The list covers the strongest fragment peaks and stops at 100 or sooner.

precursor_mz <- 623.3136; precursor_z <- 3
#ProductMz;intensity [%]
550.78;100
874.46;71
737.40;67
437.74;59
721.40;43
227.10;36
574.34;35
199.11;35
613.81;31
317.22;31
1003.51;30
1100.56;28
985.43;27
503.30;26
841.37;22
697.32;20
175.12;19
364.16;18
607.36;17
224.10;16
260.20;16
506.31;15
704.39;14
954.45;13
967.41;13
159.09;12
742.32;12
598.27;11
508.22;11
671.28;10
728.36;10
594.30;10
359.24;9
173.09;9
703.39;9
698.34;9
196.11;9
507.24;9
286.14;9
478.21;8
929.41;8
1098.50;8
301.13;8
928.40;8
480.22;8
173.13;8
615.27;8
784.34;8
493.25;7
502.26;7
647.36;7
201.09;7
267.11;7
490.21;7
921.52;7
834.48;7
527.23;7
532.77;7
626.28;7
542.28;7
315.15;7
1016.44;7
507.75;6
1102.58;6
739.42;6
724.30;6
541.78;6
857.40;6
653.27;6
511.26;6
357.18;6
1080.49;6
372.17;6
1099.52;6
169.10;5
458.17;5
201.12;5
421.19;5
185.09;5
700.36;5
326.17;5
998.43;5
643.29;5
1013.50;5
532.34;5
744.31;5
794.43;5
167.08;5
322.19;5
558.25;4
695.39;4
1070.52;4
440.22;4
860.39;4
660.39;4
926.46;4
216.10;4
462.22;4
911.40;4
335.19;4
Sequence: APLDNADYSSINTFALR, 99%
Modified residues: none
Molecular formula: C82H126N22O28
Theoretical neutral mass: 1866.9112 Da
Mass error: +4.2 ppm
Bonds covered: 10 of 16
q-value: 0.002
Source protein: Serpin-32 (C0J8I1)
Protein positions: 15-31
Protein's organism: Bombyx mori
Neutral mass: 1866.919 Da
Order not shown by the fragments: A1-P2, L3-N5, A6-D7, S10-I11, A15-L16
Ions assigned: [(169.10, "b2"), (175.12, "y1"), (359.24, "y3"), (506.31, "y4"), (511.26, "b5"), (607.36, "y5"), (697.32, "b7"), (703.39, "y6-H2O"), (721.40, "y6"), (860.39, "b8"), (921.52, "y8"), (929.41, "b9-H2O"), (1016.44, "b10-H2O")]

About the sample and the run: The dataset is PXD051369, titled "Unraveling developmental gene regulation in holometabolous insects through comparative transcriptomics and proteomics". Taxon: Bombyx mori. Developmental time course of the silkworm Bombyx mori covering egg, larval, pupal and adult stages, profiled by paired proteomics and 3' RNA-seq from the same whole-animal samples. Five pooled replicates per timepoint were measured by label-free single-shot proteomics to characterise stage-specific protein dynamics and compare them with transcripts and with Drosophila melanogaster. Sample details: material: whole animal; time: egg, freshly laid (white); stage: egg. Digest: trypsin. Spectra were acquired by HCD fragmentation; the instrument was Orbitrap Exploris 480.